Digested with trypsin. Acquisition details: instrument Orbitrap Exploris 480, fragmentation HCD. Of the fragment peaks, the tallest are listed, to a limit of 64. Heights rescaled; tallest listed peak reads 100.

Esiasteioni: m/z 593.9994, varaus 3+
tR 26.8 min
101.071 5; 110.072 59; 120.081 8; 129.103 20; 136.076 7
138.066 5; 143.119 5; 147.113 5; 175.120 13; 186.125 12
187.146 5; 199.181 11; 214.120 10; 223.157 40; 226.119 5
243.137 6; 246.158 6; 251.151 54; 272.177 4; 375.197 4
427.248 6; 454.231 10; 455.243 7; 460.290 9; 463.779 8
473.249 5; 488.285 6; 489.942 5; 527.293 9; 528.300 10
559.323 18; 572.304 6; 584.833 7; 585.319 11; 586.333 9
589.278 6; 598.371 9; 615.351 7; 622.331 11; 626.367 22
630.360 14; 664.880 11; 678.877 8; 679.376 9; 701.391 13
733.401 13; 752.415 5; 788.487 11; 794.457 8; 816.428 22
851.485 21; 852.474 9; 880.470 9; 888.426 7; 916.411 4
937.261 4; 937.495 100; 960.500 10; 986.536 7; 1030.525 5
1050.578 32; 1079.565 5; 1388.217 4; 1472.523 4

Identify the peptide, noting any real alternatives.
ERIQVPAGIDAAALEAR, probability 0.99

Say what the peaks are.
101.071: imm Q
175.120: y1
214.120: int(AAA)
226.119: int(PAG)
246.158: y2
375.197: y3
454.231: int(PAGID)
488.285: y4
527.293: b4
559.323: y5
598.371: a5
626.367: b5
630.360: y6
701.391: y7
794.457: b7
816.428: y8
851.485: b8
986.536: y10
Probably co-isolated: HLGFFLGGPSR (2+), giving b2 251.151, b4 455.243, y5 473.249, y6 586.333, y7 733.401, y8 880.470, y9 937.495, y10 1050.578